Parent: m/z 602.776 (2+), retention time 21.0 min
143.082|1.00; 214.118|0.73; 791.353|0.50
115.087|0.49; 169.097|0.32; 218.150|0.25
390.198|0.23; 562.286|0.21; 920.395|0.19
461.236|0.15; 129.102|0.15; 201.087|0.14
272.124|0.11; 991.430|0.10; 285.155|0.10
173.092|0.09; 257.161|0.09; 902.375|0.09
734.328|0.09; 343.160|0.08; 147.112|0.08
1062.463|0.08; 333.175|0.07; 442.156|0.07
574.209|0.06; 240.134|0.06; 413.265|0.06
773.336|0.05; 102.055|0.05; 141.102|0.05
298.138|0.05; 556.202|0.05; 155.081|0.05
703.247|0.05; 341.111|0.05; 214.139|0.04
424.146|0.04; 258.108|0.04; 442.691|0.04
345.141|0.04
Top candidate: AAAAEGGDTAGEGK
Confidence: 0.45
Also possible: AAAAEGGDTAGDAK (0.45)
Fragment annotation (first sequence): 102.055 [imm. E], 115.087 [a2], 129.102 [y1-H2O], 143.082 [b2], 147.112 [y1], 155.081 [internal TA-H2O], 173.092 [internal TA], 201.087 [internal AE], 214.118 [b3], 257.161 [a4], 258.108 [internal AEG], 272.124 [internal AAE], 285.155 [b4], 333.175 [y3], 343.160 [internal AAAE], 345.141 [internal GDTA], 390.198 [y4], 461.236 [y5], 562.286 [y6], 734.328 [y8], 773.336 [y9-H2O], 791.353 [y9], 902.375 [y10-H2O], 920.395 [y10], 991.430 [y11], 1062.463 [y12]

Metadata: Sample organism: Arabidopsis thaliana. Experimental condition: genotype: FER-GFP transgenic; treatment: FER-GFP pull-down. Proteins were digested with trypsin. How were the spectra acquired? On Q Exactive Plus, using HCD.